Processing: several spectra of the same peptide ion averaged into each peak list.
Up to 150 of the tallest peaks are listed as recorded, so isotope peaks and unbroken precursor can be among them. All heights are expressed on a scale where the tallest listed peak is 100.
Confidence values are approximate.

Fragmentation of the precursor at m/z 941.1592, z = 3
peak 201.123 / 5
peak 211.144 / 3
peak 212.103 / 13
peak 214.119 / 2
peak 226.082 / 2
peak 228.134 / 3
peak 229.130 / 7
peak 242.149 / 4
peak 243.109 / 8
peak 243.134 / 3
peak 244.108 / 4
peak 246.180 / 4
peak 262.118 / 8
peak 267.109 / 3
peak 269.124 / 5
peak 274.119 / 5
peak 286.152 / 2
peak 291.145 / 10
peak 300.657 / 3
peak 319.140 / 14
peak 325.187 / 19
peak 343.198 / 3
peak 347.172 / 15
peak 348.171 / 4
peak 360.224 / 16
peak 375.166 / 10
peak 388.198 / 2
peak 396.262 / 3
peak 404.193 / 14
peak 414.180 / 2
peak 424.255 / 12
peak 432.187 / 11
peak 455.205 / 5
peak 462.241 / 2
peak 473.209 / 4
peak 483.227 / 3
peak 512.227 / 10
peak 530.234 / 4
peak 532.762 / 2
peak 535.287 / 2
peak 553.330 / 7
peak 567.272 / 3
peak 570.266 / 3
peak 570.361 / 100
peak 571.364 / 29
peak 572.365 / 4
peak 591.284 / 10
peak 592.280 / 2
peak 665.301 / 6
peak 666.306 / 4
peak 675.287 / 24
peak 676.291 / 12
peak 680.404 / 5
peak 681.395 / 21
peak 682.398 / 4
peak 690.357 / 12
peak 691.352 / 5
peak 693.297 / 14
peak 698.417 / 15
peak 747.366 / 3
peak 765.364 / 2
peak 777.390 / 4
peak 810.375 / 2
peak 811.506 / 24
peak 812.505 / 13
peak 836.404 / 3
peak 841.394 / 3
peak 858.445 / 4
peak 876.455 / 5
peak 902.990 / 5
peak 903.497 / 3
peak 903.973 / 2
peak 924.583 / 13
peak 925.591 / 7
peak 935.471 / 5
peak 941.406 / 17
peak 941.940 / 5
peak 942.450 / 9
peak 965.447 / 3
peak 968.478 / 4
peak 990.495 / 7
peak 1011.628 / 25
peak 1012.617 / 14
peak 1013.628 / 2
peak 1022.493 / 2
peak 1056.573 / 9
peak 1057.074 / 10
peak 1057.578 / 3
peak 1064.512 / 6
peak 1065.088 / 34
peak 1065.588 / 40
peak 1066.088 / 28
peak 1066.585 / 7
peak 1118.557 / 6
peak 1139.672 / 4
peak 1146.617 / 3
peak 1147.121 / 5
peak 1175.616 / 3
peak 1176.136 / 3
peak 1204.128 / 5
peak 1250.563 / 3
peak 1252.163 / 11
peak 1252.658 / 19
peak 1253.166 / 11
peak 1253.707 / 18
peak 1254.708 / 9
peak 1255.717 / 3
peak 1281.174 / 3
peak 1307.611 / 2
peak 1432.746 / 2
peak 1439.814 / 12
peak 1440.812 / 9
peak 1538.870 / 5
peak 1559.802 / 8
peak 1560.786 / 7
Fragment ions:
* 246.180 = y2 +VK
* 360.224 = y3 +N
* 570.361 = y5 +PL
* 698.417 = y6 +Q
* 811.506 = y7 +L
* 924.583 = y8 +L
* 1011.628 = y9 +S
* 1139.672 = y10 +Q
* 1253.707 = y11 +N
* 1439.814 = y13 +SV
* 1538.870 = y14 +V
* 902.990 = y16^2+ +HE
* 1065.088 = y20^2+
* 1146.617 = y21^2+ +Y
* 1252.163 = y24^2+ +PGG
* 262.118 = b3 +GGF
* 319.140 = b4 +G
* 473.209 = b6 +PG
* 530.234 = b7 +G
* 693.297 = b8 +Y
* 343.198 = y3-17
* 553.330 = y5-17
* 681.395 = y6-17
* 1056.573 = y20-17^2+
* 244.108 = b3-18
* 455.205 = b6-18
* 512.227 = b7-18
* 675.287 = b8-18
* 291.145 = a4
* 665.301 = a8
* 935.471 = precursor-17^3+
* 201.123 = int. SL
* 211.144 = int. PL
* 212.103 = int. GPG
* 214.119 = int. VN
* 228.134 = int. LN
* 242.149 = int. LQ
* 243.109 = int. NQ
* 267.109 = int. HE
* 269.124 = int. GPGG
* 325.187 = int. PLN
* 375.166 = int. PGGY
* 424.255 = int. PLNV
* 462.241 = int. PGGIH
* 591.284 = int. PGGIHE
* 571.364 = y5 isotope
* 572.365 = y5 2nd isotope
* 592.280 = int. PGGIHE isotope
* 666.306 = a8 isotope
* 676.291 = b8-18 isotope
* 682.398 = y6-17 isotope
* 812.505 = y7 isotope
* 903.497 = y16^2+ isotope
* 925.591 = y8 isotope
* 1012.617 = y9 isotope
* 1013.628 = y9 2nd isotope
* 1057.074 = y20-17^2+ isotope
* 1057.578 = y20-17^2+ 2nd isotope
* 1065.588 = y20^2+ isotope
* 1066.088 = y20^2+ 2nd isotope
* 1066.585 = y20^2+ 3rd isotope
* 1147.121 = y21^2+ isotope
* 1252.658 = y24^2+ isotope
* 1253.166 = y24^2+ 2nd isotope
* 1254.708 = y11 isotope
* 1255.717 = y11 2nd isotope
* 1440.812 = y13 isotope
Likeliest peptide: GGFGPGGYPGGIHEVSVNQSLLQPLNVK (99%)
Mods: none; Cleavages seen: 17 of 27; Protein match: Keratin, type II cytoskeletal 2 epidermal (KRT2, P35908); Location: 139-166; Species: Homo sapiens

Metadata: The sample derives from Homo sapiens. Fragmentation was done with HCD.